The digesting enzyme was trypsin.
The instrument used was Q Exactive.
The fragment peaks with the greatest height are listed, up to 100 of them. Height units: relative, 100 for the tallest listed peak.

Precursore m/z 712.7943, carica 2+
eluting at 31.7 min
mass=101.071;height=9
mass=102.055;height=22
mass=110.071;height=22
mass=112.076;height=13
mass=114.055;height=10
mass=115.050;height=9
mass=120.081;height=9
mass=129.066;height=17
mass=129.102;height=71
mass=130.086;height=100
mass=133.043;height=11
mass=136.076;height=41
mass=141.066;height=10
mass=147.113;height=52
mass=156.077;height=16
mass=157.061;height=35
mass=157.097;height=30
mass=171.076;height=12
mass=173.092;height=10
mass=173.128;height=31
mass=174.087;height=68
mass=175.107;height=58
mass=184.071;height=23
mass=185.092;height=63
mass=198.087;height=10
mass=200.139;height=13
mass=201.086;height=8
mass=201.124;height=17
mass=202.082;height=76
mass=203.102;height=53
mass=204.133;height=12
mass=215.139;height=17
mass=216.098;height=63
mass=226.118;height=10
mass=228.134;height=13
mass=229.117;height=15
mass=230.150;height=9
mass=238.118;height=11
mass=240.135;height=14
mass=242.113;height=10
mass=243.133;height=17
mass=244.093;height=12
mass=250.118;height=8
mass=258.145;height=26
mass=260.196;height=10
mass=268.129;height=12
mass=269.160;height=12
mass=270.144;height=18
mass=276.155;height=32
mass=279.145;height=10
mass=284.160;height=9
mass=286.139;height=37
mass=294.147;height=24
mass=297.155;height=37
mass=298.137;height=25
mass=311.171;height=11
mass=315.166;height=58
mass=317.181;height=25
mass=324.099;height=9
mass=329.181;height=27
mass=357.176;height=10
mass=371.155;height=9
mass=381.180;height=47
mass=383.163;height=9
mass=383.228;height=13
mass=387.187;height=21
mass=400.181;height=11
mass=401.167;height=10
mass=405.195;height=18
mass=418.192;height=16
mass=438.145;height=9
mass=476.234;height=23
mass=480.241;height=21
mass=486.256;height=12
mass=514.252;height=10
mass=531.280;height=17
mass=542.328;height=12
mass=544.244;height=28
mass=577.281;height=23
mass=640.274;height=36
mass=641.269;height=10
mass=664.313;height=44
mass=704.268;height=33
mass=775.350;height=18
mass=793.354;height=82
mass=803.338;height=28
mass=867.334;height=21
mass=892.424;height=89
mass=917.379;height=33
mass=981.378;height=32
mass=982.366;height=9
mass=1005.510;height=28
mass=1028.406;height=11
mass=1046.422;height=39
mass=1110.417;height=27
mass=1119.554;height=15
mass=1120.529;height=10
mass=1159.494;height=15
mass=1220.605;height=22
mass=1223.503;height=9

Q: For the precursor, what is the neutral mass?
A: Taking the proton mass 1.00728 off the m/z and then multiplying by 2 gives 1423.574 Da.

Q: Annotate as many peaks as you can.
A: y1 (147.113); y2 (294.147); y3 (381.180); y4 (544.244); y5 (704.268); y6 (867.334); y7 (981.378); y8 (1110.417); y9 (1223.503); b2 (202.082); b3 (315.166); y1-18 (129.102); y1-17 (130.086); y2-64 (230.150); y3-64 (317.181); y4-64 (480.241); y5-64 (640.274); y6-64 (803.338); y7-64 (917.379); y8-64 (1046.422); b2-18 (184.071); b3-18 (297.155); b3-17 (298.137); a2 (174.087); int LEN (357.176); int NYC(cam) (438.145); Imm-E (102.055); Imm-C(cam) (133.043); Imm-Y (136.076)

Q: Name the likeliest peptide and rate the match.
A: NSLENYC(cam)YSM(ox)K [firm]

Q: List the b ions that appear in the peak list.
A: b2 and b3.

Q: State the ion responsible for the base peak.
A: That's y1-17 at m/z 130.086, in other words the last residue (K), charge 1+ after loss of ammonia.